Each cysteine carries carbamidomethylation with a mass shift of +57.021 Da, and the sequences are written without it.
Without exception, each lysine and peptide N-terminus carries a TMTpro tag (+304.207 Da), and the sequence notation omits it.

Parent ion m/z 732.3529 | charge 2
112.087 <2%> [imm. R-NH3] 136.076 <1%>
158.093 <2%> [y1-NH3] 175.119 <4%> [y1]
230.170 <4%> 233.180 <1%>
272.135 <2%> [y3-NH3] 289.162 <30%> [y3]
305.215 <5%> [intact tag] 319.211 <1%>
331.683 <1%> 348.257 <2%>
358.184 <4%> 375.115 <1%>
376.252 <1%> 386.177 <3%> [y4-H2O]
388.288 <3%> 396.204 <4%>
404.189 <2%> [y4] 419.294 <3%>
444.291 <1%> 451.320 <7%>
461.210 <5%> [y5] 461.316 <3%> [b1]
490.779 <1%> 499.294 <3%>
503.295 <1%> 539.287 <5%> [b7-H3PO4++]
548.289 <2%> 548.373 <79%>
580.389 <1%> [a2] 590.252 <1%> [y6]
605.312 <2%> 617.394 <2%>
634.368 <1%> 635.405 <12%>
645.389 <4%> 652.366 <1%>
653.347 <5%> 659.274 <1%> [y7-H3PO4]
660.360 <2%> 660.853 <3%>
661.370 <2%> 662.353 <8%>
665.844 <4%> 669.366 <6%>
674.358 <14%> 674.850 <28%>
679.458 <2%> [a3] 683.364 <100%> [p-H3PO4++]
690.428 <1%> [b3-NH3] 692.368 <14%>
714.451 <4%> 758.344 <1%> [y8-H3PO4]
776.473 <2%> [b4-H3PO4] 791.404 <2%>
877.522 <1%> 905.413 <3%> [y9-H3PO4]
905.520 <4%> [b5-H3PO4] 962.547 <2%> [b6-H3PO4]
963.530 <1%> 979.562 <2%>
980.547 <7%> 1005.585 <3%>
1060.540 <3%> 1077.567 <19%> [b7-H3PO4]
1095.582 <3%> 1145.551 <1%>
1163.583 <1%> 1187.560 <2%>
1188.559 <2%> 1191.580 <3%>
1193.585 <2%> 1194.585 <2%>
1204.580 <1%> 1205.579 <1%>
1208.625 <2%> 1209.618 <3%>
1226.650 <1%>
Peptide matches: {"RFVS[Phospho]EGDGGR": "99%"}
Modifications: phosphorylation on S4 | Theoretical neutral mass: 1462.6890 Da | Cleavages seen: 6 of 9 | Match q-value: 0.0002 | Protein match: Programmed cell death protein 4 (PDCD4, Q53EL6) | Location: 454-463 | Precursor neutral mass: 1462.691 Da | Order not shown by the fragments: F2-S4

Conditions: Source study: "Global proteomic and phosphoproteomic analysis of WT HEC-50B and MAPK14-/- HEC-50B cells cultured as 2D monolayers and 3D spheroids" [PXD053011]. Source species: Homo sapiens. The digest was prepared with trypsin. Fragmentation by HCD; spectra measured on Orbitrap Exploris 480.